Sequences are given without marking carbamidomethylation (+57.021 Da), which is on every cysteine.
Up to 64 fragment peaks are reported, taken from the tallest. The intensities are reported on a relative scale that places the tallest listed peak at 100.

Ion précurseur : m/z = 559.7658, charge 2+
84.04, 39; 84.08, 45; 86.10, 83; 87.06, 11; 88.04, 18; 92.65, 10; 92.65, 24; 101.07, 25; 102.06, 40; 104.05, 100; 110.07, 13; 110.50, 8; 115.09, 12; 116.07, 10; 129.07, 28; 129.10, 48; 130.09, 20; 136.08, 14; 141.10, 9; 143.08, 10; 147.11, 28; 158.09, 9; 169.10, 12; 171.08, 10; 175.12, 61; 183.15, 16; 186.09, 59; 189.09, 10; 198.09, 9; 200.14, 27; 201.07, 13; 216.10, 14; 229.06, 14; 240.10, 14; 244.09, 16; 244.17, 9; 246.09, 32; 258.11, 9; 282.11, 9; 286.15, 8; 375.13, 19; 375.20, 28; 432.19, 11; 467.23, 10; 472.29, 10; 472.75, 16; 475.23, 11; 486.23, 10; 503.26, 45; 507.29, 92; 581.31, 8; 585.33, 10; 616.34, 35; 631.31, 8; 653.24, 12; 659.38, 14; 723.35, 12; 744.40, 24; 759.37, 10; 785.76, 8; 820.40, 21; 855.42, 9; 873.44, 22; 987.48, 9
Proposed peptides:
1) MNEQLQAER - 99%
PTMs: none
Chemical formula: C44H75N15O17S
Precursor error: -1.4 ppm
Cleavages seen: 7 of 8
Order not shown by the fragments: A7-E8
Ion assignments: 84.04 E-18 immonium; 86.10 L/I immonium; 87.06 N immonium; 101.07 Q immonium; 102.06 E immonium; 104.05 M immonium; 158.09 y1-17; 175.12 y1; 229.06 b2-17; 246.09 b2; 286.15 y2-18; 375.13 b3; 375.20 y3; 486.23 y4-17; 503.26 y4; 616.34 y5; 744.40 y6; 855.42 y7-18; 873.44 y7; 987.48 y8

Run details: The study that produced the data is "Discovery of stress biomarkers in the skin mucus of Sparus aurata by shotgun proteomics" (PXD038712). organism=Sparus aurata. Sample details: material: skin mucus; treatment: hypoxia. Cleaved with trypsin. MS instrument: Q Exactive.